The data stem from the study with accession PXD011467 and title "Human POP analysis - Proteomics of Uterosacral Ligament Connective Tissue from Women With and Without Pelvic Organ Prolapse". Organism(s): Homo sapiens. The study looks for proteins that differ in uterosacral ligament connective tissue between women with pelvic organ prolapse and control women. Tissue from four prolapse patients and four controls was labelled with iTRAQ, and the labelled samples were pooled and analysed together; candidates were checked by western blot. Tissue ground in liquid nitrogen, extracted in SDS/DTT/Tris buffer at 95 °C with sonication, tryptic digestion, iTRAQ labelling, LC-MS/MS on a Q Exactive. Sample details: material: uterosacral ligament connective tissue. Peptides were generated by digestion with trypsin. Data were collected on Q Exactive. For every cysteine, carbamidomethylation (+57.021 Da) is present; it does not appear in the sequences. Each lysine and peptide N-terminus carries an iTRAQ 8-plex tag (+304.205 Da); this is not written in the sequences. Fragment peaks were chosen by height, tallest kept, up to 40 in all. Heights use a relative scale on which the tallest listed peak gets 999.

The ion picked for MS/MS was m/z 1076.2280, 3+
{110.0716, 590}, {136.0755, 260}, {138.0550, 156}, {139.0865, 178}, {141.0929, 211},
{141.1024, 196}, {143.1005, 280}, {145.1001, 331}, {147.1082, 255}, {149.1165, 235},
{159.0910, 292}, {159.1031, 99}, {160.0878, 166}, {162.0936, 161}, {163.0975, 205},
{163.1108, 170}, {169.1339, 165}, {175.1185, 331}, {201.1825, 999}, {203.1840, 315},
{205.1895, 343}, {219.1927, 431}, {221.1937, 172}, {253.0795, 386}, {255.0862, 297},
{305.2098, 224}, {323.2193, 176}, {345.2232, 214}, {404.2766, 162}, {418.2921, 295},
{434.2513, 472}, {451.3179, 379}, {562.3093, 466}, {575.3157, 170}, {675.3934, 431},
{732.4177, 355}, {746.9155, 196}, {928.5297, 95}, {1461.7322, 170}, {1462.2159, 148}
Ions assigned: 159.0910: immonium W, 175.1185: y1, 305.2098: whole tag, 345.2232: y3, 434.2513: b1, 562.3093: b2, 575.3157: y5, 675.3934: b3, 732.4177: b4, 746.9155: y10^2, 928.5297: b6, 1461.7322: b20-NH3^2
Suggested sequence: EQLGPVTQEFWDNLEKETEGLR, probability 90%
Modified residues: only the fixed ones
Chemical formula: C129[13C]14H224N36[15N]2O46
Precursor error: -4.5 ppm
Explained intensity: 31%
Backbone bonds with an ion: 9 of 21
Order not shown by the fragments: P5-V6, T7-D12, N13-E17, T18-E19, G20-L21